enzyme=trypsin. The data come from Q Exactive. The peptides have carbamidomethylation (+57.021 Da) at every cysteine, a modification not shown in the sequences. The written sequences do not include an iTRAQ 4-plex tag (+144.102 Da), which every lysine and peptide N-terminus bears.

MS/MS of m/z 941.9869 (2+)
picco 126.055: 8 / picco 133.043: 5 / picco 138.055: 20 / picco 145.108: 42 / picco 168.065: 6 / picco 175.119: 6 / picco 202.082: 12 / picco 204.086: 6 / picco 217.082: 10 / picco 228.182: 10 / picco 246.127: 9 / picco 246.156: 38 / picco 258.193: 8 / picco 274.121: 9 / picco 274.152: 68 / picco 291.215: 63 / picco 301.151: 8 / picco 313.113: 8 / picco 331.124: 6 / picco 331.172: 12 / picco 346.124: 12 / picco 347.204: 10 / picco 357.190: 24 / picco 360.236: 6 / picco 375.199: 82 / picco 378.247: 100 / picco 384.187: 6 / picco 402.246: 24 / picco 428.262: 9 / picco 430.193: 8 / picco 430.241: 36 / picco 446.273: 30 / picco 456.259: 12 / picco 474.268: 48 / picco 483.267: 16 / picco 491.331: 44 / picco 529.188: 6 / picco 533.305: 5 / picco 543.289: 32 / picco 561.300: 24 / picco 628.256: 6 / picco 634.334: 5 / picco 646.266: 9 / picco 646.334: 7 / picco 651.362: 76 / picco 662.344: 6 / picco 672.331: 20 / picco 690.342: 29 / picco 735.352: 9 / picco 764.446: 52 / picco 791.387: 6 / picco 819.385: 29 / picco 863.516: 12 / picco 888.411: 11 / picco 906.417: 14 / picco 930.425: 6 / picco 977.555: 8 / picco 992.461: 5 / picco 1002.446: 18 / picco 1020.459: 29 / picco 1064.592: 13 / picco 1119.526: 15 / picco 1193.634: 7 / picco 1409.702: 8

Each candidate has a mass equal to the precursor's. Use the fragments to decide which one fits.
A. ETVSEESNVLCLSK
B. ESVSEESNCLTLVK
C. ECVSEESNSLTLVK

Choose A, ETVSEESNVLCLSK. Matches among the b and y ions: 19 for A, 2 for B and 2 for C.

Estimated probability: 99%
Peak identities:
| m/z | ion |
|---|---|
| 133.043 | imm(C(cam)) |
| 145.108 | whole tag |
| 202.082 | internal-SN |
| 217.082 | internal-SE |
| 246.127 | internal-LC-CO |
| 246.156 | a1 |
| 274.121 | internal-LC |
| 274.152 | b1 |
| 291.215 | y1 |
| 301.151 | internal-SNV |
| 313.113 | internal-ESN-H2O |
| 331.124 | internal-ESN |
| 346.124 | internal-SEE |
| 347.204 | a2 |
| 357.190 | b2-H2O |
| 360.236 | y2-H2O |
| 375.199 | b2 |
| 378.247 | y2 |
| 430.193 | internal-ESNV |
| 446.273 | a3 |
| 456.259 | b3-H2O |
| 474.268 | b3 |
| 491.331 | y3 |
| 533.305 | a4 |
| 543.289 | b4-H2O |
| 561.300 | b4 |
| 634.334 | y4-NH3 |
| 651.362 | y4 |
| 662.344 | a5 |
| 672.331 | b5-H2O |
| 690.342 | b5 |
| 764.446 | y5 |
| 791.387 | a6 |
| 819.385 | b6 |
| 863.516 | y6 |
| 888.411 | b7-H2O |
| 906.417 | b7 |
| 977.555 | y7 |
| 992.461 | a8 |
| 1002.446 | b8-H2O |
| 1020.459 | b8 |
| 1064.592 | y8 |
| 1119.526 | b9 |
| 1193.634 | y9 |
| 1409.702 | y11 |